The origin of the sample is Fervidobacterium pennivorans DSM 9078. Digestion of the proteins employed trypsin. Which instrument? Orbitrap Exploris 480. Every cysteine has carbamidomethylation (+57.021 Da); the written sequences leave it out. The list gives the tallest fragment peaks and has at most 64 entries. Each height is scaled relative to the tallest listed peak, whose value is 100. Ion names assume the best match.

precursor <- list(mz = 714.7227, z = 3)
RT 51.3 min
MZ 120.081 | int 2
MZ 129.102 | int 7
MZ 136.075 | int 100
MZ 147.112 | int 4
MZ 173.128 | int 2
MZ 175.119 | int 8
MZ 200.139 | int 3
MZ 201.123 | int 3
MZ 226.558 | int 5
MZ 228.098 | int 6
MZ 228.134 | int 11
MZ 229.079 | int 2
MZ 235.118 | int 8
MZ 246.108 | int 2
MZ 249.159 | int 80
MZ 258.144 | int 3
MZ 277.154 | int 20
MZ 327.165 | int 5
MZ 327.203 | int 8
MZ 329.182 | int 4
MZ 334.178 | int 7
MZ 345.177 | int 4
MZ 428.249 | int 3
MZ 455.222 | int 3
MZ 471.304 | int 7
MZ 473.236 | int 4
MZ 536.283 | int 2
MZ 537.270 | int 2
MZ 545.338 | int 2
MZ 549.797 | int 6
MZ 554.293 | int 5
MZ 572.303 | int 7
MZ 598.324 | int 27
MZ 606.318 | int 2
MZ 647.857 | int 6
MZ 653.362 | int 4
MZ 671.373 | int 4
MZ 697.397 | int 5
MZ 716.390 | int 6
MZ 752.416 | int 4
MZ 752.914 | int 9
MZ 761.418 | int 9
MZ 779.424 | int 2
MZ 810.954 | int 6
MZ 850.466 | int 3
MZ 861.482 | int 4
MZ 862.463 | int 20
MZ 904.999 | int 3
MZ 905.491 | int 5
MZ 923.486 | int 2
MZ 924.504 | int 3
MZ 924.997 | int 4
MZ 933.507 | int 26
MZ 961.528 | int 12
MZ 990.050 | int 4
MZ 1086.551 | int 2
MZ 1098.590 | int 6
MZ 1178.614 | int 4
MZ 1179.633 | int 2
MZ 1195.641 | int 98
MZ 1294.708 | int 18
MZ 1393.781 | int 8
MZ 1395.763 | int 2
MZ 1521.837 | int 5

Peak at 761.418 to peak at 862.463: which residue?
The separation is 101.045, consistent with threonine (T) at residue mass 101.048.

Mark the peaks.
y1 at 175.119; y4 at 545.338; y6 at 761.418; y7 at 862.463; y8 at 961.528; y9 at 1098.590; y9^2 at 549.797; y10 at 1195.641; y10^2 at 598.324; y11 at 1294.708; y11^2 at 647.857; y12 at 1393.781; y12^2 at 697.397; y13 at 1521.837; y14^2 at 810.954; y15^2 at 861.482; y16^2 at 904.999; y17^2 at 933.507; y18^2 at 990.050; b2 at 277.154; b3 at 334.178; y5-NH3^2 at 329.182; y10-NH3 at 1178.614; y13-H2O^2 at 752.416; y13-NH3^2 at 752.914; y17-H2O^2 at 924.504; y17-NH3^2 at 924.997; a2 at 249.159; internal TV-CO at 173.128; internal VQ-CO at 200.139; internal TV at 201.123; internal GST-H2O at 228.098; internal VQ at 228.134; internal PH at 235.118; internal GST at 246.108; internal KE at 258.144; internal VQV at 327.203; internal GSTV at 345.177; internal TVQV at 428.249; immonium Y at 136.075

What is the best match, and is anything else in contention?
YLGSTVQVVPHVTSEIKER (near certain, 99%)

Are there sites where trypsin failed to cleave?
1 missed, following K17.

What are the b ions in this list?
b2 and b3.